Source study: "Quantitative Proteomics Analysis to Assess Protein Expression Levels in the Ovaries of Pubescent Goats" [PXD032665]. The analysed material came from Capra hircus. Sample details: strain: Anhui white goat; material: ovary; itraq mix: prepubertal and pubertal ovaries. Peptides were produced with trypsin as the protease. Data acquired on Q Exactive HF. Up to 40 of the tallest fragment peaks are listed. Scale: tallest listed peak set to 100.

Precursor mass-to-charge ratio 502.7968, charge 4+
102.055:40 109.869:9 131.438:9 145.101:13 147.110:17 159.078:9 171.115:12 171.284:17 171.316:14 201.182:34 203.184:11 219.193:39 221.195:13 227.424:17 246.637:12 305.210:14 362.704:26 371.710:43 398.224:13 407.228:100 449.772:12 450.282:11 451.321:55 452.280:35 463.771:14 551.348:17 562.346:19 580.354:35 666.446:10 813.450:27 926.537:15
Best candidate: [iTRAQ8plex]-HATQAIFEILEK[iTRAQ8plex] [0.90]
Mods: an iTRAQ 8-plex tag on the N-terminus and an iTRAQ 8-plex tag on K12
Chemical formula: C78[13C]14H150N22[15N]2O25
Neutral mass: 2007.158 Da
Peak identities: imm E (102.055), tag ion (305.210), b4-18^2 (362.704), b4^2 (371.710), b5-18^2 (398.224), b5^2 (407.228), y1 (451.321), b6^2 (463.771), y2-18 (562.346), y2 (580.354), b5 (813.450), b6 (926.537)